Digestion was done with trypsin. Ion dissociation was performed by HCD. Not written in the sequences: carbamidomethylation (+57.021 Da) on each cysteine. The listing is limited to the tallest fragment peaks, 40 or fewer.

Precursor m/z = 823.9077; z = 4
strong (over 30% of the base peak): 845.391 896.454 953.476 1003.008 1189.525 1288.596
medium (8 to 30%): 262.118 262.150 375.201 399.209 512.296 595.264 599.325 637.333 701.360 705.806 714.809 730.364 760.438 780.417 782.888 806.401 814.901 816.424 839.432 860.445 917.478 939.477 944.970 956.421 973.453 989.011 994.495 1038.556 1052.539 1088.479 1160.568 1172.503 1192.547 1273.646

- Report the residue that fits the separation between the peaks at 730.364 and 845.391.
  Taking the difference yields 115.027, in agreement with aspartate (D), residue mass 115.027.

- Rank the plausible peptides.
  #1 GEGELVRPLSPHEYINNVVTDQDMSLHSR (near certain)

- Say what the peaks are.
  262.150 y2
399.209 y3
512.296 y4
595.264 y10^2
599.325 y5
701.360 b13^2
730.364 y6
782.888 b14^2
839.432 b15^2
845.391 y7
896.454 b16^2
944.970 b17-NH3^2
953.476 b17^2
956.421 y8-NH3
973.453 y8
994.495 b18-NH3^2
1003.008 b18^2
1038.556 b10
1052.539 b19^2
1088.479 y9
1172.503 y10-NH3
1189.525 y10
1288.596 y11

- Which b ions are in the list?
  b10, b13, b14, b15, b16, b17, b18 and b19.

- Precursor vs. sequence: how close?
  The calculated m/z is 823.9058, so the error is +2.3 ppm.

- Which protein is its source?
  Myosin XVB (Myo15b, I7HPW8), residues 2784 to 2812.